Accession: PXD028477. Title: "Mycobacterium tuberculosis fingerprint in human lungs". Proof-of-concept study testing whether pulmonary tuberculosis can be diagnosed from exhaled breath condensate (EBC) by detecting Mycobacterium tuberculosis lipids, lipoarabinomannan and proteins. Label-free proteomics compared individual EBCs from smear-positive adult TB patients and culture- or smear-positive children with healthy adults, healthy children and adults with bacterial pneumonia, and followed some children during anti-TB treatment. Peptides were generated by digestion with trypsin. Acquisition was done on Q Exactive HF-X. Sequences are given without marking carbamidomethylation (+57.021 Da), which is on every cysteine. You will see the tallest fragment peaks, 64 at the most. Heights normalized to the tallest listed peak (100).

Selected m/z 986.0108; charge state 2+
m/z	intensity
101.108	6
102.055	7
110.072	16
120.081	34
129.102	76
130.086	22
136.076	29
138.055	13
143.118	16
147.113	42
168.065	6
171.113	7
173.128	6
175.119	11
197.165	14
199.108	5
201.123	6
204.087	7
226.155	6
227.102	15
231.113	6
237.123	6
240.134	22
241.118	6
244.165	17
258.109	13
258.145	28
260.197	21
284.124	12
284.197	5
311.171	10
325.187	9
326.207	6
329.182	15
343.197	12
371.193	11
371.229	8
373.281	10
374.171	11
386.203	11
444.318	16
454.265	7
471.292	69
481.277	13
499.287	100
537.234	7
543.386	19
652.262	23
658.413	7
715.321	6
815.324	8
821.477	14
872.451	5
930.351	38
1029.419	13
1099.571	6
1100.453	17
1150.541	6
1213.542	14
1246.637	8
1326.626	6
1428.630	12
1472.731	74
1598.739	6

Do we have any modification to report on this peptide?
No, there is none to report.

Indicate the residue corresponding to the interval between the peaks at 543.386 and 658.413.
Measured gap 115.027 versus residue mass 115.027: a match to aspartate (D).

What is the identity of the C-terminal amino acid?
Lysine, K.

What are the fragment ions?
- a1, 101.11
- imm E, 102.06
- imm F, 120.08
- y1-H2O, 129.10
- y1-NH3, 130.09
- imm Y, 136.08
- int GI-CO, 143.12
- y1, 147.11
- int GI, 171.11
- int PE-CO, 199.11
- int PE, 227.10
- b2-H2O, 240.13
- b2-NH3, 241.12
- int EAG, 258.11
- b2, 258.15
- y2, 260.20
- int VAL, 284.20
- b3-H2O, 311.17
- b3, 329.18
- int EAGI, 371.19
- y3, 373.28
- int PEF, 374.17
- b4, 386.20
- y4, 444.32
- a5, 471.29
- b5-H2O, 481.28
- b5, 499.29
- int PEFY, 537.23
- y5, 543.39
- int PEFYD, 652.26
- y6, 658.41
- int PEFYDY, 815.32
- y7, 821.48
- b8, 872.45
- y9, 1099.57
- b10, 1150.54
- y10, 1246.64
- b12, 1428.63
- y12, 1472.73
- b14, 1598.74

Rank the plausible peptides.
1. KEAGIPEFYDYDVALIK, near certain, 99%

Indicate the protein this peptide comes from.
Complement factor B (CFB, P00751, Homo sapiens), residues 565 to 581.